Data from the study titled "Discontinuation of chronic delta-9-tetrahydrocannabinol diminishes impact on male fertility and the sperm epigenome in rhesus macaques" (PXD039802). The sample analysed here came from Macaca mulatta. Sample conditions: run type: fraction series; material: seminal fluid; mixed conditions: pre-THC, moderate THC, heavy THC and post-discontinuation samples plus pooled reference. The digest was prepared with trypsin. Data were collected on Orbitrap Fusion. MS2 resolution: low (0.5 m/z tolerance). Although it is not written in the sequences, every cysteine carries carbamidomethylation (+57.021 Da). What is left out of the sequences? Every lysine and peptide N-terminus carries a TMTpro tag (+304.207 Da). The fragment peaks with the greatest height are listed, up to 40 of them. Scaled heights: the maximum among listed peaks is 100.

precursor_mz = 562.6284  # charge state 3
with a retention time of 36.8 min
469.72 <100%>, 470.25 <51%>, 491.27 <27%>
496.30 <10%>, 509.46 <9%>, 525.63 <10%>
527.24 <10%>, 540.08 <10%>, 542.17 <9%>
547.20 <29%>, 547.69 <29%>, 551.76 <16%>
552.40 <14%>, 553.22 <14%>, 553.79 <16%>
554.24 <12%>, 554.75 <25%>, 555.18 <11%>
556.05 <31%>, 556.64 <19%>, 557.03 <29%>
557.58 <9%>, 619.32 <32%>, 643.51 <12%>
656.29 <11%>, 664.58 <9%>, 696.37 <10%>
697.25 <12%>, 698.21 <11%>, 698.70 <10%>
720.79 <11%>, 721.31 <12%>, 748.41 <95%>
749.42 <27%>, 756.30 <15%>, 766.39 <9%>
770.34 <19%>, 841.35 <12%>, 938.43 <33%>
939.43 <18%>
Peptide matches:
1. SVQEPANCHLAR, very high
Modified residues: only the fixed ones
Calculated monoisotopic mass: 1684.8640 Da
Precursor mass error: -0.4 ppm
Intensity explained: 52%
Cleavages seen: 10 of 11
Assignments:
469.72 <100%> [y8^2], 470.25 <51%> [?], 491.27 <27%> [b2]
496.30 <10%> [y4], 509.46 <9%> [?], 525.63 <10%> [?]
527.24 <10%> [?], 540.08 <10%> [?], 542.17 <9%> [?]
547.20 <29%> [?], 547.69 <29%> [?], 551.76 <16%> [?]
552.40 <14%> [?], 553.22 <14%> [?], 553.79 <16%> [?]
554.24 <12%> [?], 554.75 <25%> [?], 555.18 <11%> [?]
556.05 <31%> [?], 556.64 <19%> [prec-H2O^3], 557.03 <29%> [?]
557.58 <9%> [?], 619.32 <32%> [b3], 643.51 <12%> [?]
656.29 <11%> [y5], 664.58 <9%> [b9^2], 696.37 <10%> [?]
697.25 <12%> [?], 698.21 <11%> [?], 698.70 <10%> [?]
720.79 <11%> [?], 721.31 <12%> [b10^2], 748.41 <95%> [b4]
749.42 <27%> [b4+i], 756.30 <15%> [b11^2], 766.39 <9%> [?]
770.34 <19%> [y6], 841.35 <12%> [y7], 938.43 <33%> [y8]
939.43 <18%> [y8+i]